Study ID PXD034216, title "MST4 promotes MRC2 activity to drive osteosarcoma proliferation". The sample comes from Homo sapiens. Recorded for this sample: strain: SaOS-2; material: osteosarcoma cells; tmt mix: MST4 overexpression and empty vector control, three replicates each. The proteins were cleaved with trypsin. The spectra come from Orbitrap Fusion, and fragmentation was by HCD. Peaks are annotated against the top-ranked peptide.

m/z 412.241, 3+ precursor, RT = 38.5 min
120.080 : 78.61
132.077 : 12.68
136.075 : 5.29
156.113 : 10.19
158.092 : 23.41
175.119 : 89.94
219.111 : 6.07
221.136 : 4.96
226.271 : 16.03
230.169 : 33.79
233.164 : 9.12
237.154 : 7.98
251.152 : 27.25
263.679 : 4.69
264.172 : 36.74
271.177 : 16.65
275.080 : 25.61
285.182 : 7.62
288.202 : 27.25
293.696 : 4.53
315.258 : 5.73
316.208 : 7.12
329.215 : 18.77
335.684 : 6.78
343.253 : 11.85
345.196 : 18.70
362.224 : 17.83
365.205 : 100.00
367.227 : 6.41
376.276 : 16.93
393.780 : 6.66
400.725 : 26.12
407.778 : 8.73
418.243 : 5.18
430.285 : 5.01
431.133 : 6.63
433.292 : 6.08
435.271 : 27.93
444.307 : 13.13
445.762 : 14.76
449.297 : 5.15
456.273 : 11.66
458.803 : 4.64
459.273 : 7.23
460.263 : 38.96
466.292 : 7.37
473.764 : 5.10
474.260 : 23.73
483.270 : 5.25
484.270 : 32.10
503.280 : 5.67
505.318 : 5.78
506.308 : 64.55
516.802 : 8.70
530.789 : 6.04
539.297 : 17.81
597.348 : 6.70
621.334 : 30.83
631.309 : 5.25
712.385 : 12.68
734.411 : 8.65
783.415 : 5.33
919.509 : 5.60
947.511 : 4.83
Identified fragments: 175.119 (y1 +R) | 288.202 (y2 +L) | 435.271 (y3 +F) | 506.308 (y4 +A) | 621.334 (y5 +D) | 734.411 (y6 +I) | 445.762 (y7 2+ +R) | 345.196 (b1 +[TMT6plex]-D) | 251.152 (b2 2+ +R) | 365.205 (b4 2+ +ID) | 400.725 (b5 2+ +A) | 947.511 (b6 +F) | 474.260 (b6 2+) | 158.092 (y1-NH3) | 271.177 (y2-NH3) | 418.243 (y3-NH3) | 484.270 (b2-NH3) | 597.348 (b3-NH3) | 712.385 (b4-NH3) | 783.415 (b5-NH3) | 219.111 (int(AF)) | 120.080 (F immonium) | 230.169 (tag ion)
Top hit: [TMT6plex]-DRIDAFLR (firm)
Modifications: a TMT 6/10/11-plex tag on the N-terminus
Cleavages seen: 7 of 7
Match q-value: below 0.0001
Species: Homo sapiens
Residues the ladder does not order: none